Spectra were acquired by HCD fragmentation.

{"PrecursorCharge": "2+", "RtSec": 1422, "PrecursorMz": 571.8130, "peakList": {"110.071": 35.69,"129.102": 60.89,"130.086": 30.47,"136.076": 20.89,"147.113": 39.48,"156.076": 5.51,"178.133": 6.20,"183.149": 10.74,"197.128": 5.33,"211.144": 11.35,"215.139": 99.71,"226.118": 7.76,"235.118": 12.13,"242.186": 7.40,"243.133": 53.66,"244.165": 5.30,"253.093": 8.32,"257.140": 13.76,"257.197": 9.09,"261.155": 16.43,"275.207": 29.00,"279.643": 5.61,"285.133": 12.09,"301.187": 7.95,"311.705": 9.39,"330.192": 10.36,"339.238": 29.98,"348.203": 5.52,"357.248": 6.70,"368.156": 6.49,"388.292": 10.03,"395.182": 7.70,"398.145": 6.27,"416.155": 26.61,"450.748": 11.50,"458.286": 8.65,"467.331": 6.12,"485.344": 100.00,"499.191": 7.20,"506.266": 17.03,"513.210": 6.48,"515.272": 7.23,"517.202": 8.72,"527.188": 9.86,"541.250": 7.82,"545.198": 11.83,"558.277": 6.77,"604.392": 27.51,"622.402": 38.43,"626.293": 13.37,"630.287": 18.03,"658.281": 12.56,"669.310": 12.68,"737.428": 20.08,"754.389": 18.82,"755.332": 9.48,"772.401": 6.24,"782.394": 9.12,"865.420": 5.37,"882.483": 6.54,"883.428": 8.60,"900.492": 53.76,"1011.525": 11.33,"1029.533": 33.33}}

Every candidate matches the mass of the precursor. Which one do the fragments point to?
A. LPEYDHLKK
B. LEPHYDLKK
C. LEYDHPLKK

It is C, LEYDHPLKK. Ion matches (b and y): 7 for A, 9 for B and 14 for C.

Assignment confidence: high, 99%
What each peak is: y4 (485.344) | a2 (215.139) | y1-H2O (129.102) | y7 (900.492) | b2 (243.133) | y1 (147.113) | y5 (622.402) | imm(H) (110.071) | y8 (1029.533) | y1-NH3 (130.086) | int(PLK) (339.238) | y2 (275.207) | int(YDH) (416.155) | imm(Y) (136.076) | y6 (737.428) | a5 (630.287) | y8-H2O++ (506.266) | b5 (658.281) | int(HP) (235.118) | int(EYDH) (545.198) | y7++ (450.748) | int(PL) (211.144) | y8-H2O (1011.525) | int(PL-CO) (183.149) | y3 (388.292) | b6 (755.332) | y5++ (311.705) | y2-H2O (257.197) | int(DH) (253.093) | int(LK) (242.186) | y8++ (515.272) | y7-H2O (882.483) | int(YDHP) (513.210) | y4-H2O (467.331) | int(HPL) (348.203)